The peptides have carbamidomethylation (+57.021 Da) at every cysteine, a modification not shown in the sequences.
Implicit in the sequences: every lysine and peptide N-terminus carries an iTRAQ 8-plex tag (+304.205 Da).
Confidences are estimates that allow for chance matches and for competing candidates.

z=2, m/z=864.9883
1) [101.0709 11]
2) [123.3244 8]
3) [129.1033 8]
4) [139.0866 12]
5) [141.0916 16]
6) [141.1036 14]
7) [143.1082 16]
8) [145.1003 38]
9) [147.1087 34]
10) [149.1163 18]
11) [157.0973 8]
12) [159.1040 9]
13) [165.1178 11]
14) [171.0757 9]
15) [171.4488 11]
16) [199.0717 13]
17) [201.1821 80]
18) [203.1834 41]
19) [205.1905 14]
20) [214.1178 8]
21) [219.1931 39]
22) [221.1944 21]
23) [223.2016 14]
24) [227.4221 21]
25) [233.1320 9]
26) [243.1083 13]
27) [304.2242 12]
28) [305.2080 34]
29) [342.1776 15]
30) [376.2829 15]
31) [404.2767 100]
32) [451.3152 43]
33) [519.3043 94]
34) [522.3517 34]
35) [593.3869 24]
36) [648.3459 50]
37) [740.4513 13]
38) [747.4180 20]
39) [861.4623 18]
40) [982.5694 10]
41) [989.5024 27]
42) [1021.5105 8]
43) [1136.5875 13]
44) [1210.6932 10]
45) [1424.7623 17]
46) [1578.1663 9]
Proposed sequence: VN[Deamidated]EVNQFAAK
Match confidence: very high, 99%
Mods: deamidation on N2; Calculated mass: 1727.9668 Da; Share of listed intensity explained: 52%; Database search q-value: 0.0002
Assignments:
101.0709	imm(Q)
214.1178	VN internal
243.1083	NQ internal
305.2080	cleaved tag
342.1776	VNQ internal
376.2829	a1
404.2767	b1
451.3152	y1
519.3043	b2
522.3517	y2
593.3869	y3
648.3459	b3
740.4513	y4
747.4180	b4
861.4623	b5
982.5694	y6
989.5024	b6
1136.5875	b7
1210.6932	y8

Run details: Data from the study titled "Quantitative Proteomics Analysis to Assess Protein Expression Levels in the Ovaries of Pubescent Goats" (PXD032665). Sample: Capra hircus. Sample conditions: strain: Anhui white goat; material: ovary; itraq mix: prepubertal and pubertal ovaries. Proteins were digested with trypsin. Recorded on Q Exactive HF.